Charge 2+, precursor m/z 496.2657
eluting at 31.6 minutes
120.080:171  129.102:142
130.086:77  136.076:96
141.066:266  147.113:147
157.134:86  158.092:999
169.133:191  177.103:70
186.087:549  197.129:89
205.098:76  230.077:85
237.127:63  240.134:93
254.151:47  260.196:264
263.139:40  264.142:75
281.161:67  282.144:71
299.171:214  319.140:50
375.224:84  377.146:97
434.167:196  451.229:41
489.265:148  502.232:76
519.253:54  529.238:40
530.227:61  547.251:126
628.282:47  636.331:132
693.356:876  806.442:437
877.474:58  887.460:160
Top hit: NALGFNDLK [99%]
Chemical formula: C44H70N12O14
Share of listed intensity explained: 75%
Backbone bonds with an ion: 8 of 8
Measured neutral mass: 990.517 Da
Stretches of unproven order: none
Ions assigned: y1 = 147.113; y2 = 260.196; y3 = 375.224; y4 = 489.265; y5 = 636.331; y6 = 693.356; y7 = 806.442; y8 = 877.474; b2 = 186.087; b3 = 299.171; y1-H2O = 129.102; y1-NH3 = 130.086; b3-H2O = 281.161; b3-NH3 = 282.144; a2 = 158.092; internal GF-CO = 177.103; internal GF = 205.098; internal ND = 230.077; internal GFN = 319.140; internal FND = 377.146; internal GFND = 434.167; imm. F = 120.080

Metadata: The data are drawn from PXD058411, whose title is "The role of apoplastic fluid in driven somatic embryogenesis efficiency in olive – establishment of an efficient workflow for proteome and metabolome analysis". Sample from Olea europaea subsp. europaea. Sample conditions: strain: cultivar Galega vulgar, embryogenic line; material: conditioned culture medium (secretome). Proteins were subjected to digestion with trypsin. Spectra were acquired on Orbitrap Exploris 240.